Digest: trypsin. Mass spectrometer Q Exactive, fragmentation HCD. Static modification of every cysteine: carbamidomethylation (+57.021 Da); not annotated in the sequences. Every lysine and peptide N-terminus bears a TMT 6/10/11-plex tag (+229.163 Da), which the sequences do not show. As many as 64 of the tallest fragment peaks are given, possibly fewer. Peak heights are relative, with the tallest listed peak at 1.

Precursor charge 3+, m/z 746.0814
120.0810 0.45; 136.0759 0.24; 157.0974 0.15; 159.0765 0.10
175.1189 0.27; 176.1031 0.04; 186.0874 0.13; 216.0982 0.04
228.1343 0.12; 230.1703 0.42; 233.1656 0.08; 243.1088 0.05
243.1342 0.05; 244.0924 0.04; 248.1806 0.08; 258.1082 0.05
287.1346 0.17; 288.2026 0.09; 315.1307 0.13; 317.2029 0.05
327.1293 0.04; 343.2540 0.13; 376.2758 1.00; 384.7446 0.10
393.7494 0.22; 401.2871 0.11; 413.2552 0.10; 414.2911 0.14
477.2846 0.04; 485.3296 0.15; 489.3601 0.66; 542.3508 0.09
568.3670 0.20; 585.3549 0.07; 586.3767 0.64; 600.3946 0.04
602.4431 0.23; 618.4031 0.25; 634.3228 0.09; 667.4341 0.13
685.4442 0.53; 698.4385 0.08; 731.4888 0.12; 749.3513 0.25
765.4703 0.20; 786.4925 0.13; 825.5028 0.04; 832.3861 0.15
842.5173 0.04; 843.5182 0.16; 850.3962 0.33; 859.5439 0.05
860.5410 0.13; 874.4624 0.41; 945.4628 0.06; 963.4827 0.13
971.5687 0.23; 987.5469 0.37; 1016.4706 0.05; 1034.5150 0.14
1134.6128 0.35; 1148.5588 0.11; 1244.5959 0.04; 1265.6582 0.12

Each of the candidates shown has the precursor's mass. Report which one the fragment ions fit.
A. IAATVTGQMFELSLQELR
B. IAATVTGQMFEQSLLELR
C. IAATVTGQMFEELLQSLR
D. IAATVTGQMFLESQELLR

D
The b and y ion matches total 13 for A, 13 for B, 13 for C and 15 for D.

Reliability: confident, 99%
Fragment matches:
175.1189: y1+
288.2026: y2+
401.2871: y3+
874.4624: y7+
987.5469: y8+
1134.6128: y9+
1265.6582: y10+
343.2540: b1+
414.2911: b2+
485.3296: b3+
586.3767: b4+
685.4442: b5+
786.4925: b6+
843.5182: b7+
971.5687: b8+
568.3670: b4-H2O+
667.4341: b5-H2O+
825.5028: b7-H2O+
159.0765: internal-TG
186.0874: internal-GQ
216.0982: internal-SQ
243.1342: internal-LE
258.1082: internal-QE
287.1346: internal-TGQ
120.0810: Imm-F
230.1703: tag ion